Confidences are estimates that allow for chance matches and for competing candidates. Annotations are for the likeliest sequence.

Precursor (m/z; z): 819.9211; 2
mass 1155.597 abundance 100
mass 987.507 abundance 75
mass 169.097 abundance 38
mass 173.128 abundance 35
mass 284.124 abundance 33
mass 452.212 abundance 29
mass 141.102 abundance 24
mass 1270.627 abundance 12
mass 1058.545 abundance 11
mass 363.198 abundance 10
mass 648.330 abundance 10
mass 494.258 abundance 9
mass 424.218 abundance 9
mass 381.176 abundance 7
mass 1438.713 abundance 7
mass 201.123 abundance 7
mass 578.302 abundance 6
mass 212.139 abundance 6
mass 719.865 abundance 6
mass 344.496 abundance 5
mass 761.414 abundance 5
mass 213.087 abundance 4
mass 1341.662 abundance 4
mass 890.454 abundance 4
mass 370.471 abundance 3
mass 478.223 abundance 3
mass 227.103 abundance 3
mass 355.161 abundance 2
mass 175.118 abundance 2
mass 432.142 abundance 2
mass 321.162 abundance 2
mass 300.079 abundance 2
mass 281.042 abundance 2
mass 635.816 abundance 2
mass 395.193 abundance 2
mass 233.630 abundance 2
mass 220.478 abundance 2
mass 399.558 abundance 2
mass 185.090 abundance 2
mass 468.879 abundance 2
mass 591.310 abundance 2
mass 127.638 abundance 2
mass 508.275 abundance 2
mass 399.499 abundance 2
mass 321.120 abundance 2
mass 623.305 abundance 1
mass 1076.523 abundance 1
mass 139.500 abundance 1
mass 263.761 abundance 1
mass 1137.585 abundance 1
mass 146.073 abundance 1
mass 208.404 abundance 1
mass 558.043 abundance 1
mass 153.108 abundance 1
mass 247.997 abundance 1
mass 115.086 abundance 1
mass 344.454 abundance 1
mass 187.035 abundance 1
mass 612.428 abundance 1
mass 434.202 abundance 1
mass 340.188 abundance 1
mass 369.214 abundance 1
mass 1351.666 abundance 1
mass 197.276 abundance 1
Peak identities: 175.118 y1 +R; 363.198 y3 +TS; 478.223 y4 +D; 591.310 y5 +L; 648.330 y6 +G; 761.414 y7 +L; 890.454 y8 +E; 987.507 y9 +P; 494.258 y9++; 1058.545 y10 +A; 1155.597 y11 +P; 578.302 y11++; 1270.627 y12 +D; 635.816 y12++; 1341.662 y13 +A; 1438.713 y14 +P; 719.865 y14++; 201.123 b2 +SI; 369.214 b4 +PA; 1137.585 y11-H2O; 173.128 a2; 141.102 internal PA-CO; 169.097 internal PA; 185.090 internal DP-CO; 213.087 internal DP; 227.103 internal PE; 284.124 internal PAD; 340.188 internal PEL; 355.161 internal ADPA; 381.176 internal PADP; 395.193 internal PAPE; 452.212 internal PADPA; 508.275 internal PAPEL
Match: SIPADPAPELGLDTSR
Confidence in the match: near certain, 99%
PTMs: none
Mass error: +1.0 ppm
Bonds covered: 13 of 15
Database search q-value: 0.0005
Protein match: Glycerol-3-phosphate acyltransferase (plsB, P58130)
Residues: 24-39
Residues whose order the peaks leave open: S1-I2, T14-S15

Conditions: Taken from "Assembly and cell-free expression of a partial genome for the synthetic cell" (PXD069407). Sample details: material: cell-free expression reaction (PURE system); time: 16 h at 37 °C; extract: tryptic digest. The protease used was trypsin. Analysis was carried out on Q Exactive.